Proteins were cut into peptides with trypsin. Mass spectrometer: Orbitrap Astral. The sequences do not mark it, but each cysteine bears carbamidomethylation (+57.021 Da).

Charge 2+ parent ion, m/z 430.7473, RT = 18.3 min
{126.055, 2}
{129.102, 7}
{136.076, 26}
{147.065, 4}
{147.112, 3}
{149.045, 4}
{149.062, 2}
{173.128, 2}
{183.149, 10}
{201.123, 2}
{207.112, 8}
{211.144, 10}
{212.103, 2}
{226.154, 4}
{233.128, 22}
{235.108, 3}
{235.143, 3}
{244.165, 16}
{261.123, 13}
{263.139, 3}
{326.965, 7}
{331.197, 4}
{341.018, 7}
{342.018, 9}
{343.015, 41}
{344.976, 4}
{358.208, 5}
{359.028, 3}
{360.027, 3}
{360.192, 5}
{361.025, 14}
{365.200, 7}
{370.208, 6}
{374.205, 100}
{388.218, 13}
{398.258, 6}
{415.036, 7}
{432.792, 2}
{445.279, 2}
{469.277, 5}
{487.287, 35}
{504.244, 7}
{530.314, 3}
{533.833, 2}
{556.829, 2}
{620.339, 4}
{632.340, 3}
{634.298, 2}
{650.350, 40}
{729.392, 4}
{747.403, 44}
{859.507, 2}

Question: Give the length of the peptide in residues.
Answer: 8 residues long.

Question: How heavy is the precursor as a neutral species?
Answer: 859.480 Da, from (m/z − 1.00728) × 2.

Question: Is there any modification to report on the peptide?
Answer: None to report.

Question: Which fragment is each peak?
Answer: 147.11: y1, 244.17: y2, 331.20: y3, 388.22: y4, 487.29: y5, 650.35: y6, 747.40: y7, 211.14: b2, 374.21: b3, 129.10: y1-18, 226.15: y2-18, 370.21: y4-18, 469.28: y5-18, 235.14: y5-18^2, 632.34: y6-18, 729.39: y7-18, 365.20: y7-18^2, 183.15: a2, 233.13: PY-28 internal, 261.12: PY internal, 263.14: YV internal, 360.19: PYV internal, 504.24: PYVGS internal, 136.08: imm. Y

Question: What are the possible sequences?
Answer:
1. IPYVGSPK: 99%

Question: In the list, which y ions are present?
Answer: y1, y2, y3, y4, y5, y6 and y7.

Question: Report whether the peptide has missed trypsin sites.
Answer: None were missed.